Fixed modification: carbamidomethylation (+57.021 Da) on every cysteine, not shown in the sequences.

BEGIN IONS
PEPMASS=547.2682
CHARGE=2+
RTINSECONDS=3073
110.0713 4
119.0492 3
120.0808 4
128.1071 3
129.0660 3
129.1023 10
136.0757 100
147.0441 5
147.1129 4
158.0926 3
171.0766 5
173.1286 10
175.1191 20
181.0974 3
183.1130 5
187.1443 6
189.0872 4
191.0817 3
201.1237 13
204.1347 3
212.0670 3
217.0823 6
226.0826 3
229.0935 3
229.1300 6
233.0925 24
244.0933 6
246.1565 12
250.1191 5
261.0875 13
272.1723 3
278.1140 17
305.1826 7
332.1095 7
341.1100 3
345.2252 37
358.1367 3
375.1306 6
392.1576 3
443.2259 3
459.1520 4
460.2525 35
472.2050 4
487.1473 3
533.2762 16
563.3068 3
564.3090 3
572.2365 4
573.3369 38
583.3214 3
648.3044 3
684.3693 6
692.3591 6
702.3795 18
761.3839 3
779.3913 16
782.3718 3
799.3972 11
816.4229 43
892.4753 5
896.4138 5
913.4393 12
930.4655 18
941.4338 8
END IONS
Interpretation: YNNELDVAR 99%
Molecular formula: C46H72N14O17
Monoisotopic mass: 1092.5200 Da
Mass error: +1.7 ppm
Intensity explained: 65%
Bonds covered: 8 of 8
Protein: Tex-like protein N-terminal domain protein (HMPREF0397_1448, D5RE13)
Residues: 584-592
Taxon: Fusobacterium nucleatum
Residues the ladder does not order: none
Peaks accounted for: [(175.12, "y1"), (246.16, "y2"), (345.23, "y3"), (460.25, "y4"), (573.34, "y5"), (702.38, "y6"), (816.42, "y7"), (930.47, "y8"), (278.11, "b2"), (392.16, "b3"), (158.09, "y1-NH3"), (229.13, "y2-NH3"), (443.23, "y4-NH3"), (684.37, "y6-H2O"), (799.40, "y7-NH3"), (913.44, "y8-NH3"), (261.09, "b2-NH3"), (375.13, "b3-NH3"), (250.12, "a2"), (226.08, "internal NE-H2O"), (229.09, "internal NN"), (244.09, "internal NE"), (358.14, "internal NNE"), (472.21, "internal NELD"), (136.08, "imm(Y)")]

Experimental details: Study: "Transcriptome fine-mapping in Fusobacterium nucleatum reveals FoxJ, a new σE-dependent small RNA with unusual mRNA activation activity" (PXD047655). Source species: Fusobacterium nucleatum subsp. nucleatum ATCC 23726. Sample conditions: strain: ATCC 23726; material: cells; genome: NZ_CP028109.1. Proteolysis: trypsin. Recorded with HCD fragmentation (instrument: Orbitrap Fusion).